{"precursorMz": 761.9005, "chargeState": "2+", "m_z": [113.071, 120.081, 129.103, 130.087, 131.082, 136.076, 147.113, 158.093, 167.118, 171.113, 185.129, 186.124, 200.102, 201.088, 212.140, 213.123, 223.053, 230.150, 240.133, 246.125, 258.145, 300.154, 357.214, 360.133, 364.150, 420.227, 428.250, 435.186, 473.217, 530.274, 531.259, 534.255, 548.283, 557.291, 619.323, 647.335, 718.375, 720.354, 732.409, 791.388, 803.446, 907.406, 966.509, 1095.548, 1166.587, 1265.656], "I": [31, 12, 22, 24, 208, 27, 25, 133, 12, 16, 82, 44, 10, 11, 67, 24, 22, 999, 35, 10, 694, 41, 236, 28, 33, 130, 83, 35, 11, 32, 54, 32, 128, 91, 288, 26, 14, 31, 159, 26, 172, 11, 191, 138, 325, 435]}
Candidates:
#1 [Carbamidomethyl]-TVVAEYAIAQC[Carbamidomethyl]LK	weak, 60%
Peak assignments:
  129.103 y1-H2O
  130.087 y1-NH3
  131.082 a1
  136.076 imm(Y)
  147.113 y1
  171.113 VA internal
  185.129 AI internal
  200.102 AQ internal
  201.088 AE internal
  230.150 a2
  240.133 b2-H2O
  258.145 b2
  300.154 VAE internal
  357.214 b3
  360.133 AQC[Carbamidomethyl] internal
  364.150 AEY internal
  420.227 y3
  428.250 b4
  435.186 AEYA internal
  473.217 IAQC[Carbamidomethyl] internal
  530.274 y4-H2O
  531.259 y4-NH3
  548.283 y4
  557.291 b5
  619.323 y5
  720.354 b6
  732.409 y6
  791.388 b7
  803.446 y7
  966.509 y8
  1095.548 y9
  1166.587 y10
  1265.656 y11

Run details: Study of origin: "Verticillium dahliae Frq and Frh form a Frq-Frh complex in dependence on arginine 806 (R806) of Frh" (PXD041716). This sample is of Verticillium dahliae JR2 origin. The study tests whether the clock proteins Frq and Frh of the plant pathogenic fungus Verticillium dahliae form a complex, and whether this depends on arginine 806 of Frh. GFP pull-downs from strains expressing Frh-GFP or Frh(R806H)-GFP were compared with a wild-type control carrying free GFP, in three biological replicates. Experimental condition: strain: JR2; material: mycelium; medium: simulated xylem medium; time: 2 days; extract: GFP pull-down eluate. Digestion of the proteins employed trypsin. The data come from Q Exactive HF. Fragment m/z values are singly charged equivalents where a charge could be assigned, and as recorded otherwise.